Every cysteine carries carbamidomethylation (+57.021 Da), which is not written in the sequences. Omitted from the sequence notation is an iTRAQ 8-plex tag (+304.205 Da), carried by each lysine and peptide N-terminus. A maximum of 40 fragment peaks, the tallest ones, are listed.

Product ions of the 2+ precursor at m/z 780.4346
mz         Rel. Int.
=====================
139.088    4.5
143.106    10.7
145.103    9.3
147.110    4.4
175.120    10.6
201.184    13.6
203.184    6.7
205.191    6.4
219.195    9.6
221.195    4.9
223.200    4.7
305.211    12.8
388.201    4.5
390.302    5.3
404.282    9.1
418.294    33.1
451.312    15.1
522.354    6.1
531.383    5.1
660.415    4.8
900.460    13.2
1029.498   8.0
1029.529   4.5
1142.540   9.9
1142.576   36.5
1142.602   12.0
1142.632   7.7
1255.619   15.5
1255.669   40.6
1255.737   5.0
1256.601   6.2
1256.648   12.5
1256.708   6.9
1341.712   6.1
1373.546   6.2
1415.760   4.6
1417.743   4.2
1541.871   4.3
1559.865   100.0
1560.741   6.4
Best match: ILETTTFFQR
Reliability: 0.90
Formula: C65[13C]7H114N17[15N]O20; Precursor error: -7.4 ppm; Organism: Felis catus; Measured neutral mass: 1558.855 Da
Fragment matches: 175.120 y1 | 305.211 whole tag | 390.302 a1 | 418.294 b1 | 531.383 b2 | 660.415 b3 | 900.460 y7 | 1029.498 y8 | 1142.576 y9 | 1559.865 parent

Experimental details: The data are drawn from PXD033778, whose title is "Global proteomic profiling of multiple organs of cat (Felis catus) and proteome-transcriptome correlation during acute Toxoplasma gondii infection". Species sampled: Felis catus. The sample: time: 7 days post-infection. Cleaved with trypsin. The instrument in this experiment was TripleTOF 5600.